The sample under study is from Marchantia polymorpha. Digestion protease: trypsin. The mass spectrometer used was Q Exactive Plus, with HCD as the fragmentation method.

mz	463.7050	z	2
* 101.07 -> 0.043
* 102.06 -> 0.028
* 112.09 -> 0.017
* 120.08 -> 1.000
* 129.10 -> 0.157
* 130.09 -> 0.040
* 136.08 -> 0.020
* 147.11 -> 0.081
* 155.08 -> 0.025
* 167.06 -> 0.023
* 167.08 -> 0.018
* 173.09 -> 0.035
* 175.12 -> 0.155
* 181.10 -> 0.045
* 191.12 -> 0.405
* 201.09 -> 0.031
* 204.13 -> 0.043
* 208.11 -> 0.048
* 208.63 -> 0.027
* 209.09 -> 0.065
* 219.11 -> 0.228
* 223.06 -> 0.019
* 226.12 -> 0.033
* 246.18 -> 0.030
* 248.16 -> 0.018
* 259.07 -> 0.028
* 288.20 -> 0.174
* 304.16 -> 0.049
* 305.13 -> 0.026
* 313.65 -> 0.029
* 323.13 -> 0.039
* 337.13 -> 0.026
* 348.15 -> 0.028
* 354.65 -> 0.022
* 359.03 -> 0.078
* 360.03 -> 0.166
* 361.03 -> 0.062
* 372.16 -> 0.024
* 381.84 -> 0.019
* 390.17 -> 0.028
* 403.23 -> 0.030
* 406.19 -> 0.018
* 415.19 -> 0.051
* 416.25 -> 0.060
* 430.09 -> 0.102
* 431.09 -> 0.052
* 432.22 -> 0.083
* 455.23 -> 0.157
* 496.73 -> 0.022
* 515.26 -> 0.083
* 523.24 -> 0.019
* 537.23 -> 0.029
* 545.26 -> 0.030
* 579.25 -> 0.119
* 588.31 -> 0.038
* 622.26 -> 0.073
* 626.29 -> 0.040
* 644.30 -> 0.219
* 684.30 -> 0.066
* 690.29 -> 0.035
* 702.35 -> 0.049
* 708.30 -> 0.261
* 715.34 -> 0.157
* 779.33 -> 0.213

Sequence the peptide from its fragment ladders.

The precursor's neutral mass is 925.395 Da, given m/z 463.7050 and charge 2+.

Reading from the C-terminal end, the y series starts at water plus a proton (19.018):
y1 175.12: +156.10 = R
y2 304.16: +129.04 = E
y3 432.22: +128.06 = Q
y4 579.25: +147.03 = M(+15.99)
y5 708.30: +129.05 = E
y6 779.33: +71.03 = A
From the last y ion to the intact peptide (MH+): 147.07 = F

We read the b series from the N-terminus, starting from a proton (1.007):
b2 219.11: +218.10 = a gap consistent with A + F
b3 348.15: +129.04 = E

Sequence matched: FAEM[Oxidation]QER (theoretical mass 925.396 Da).

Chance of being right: 99%
Peak assignments: 101.07 imm Q, 102.06 imm E, 112.09 imm R-NH3, 120.08 imm F, 173.09 int. AE-CO, 175.12 y1, 191.12 a2, 201.09 int. AE, 219.11 b2, 304.16 y2, 348.15 b3, 354.65 y5 2+, 390.17 y6 2+, 415.19 y3-NH3, 432.22 y3, 515.26 y4-CH4SO, 579.25 y4, 644.30 y5-CH4SO, 690.29 y5-H2O, 708.30 y5, 715.34 y6-CH4SO, 779.33 y6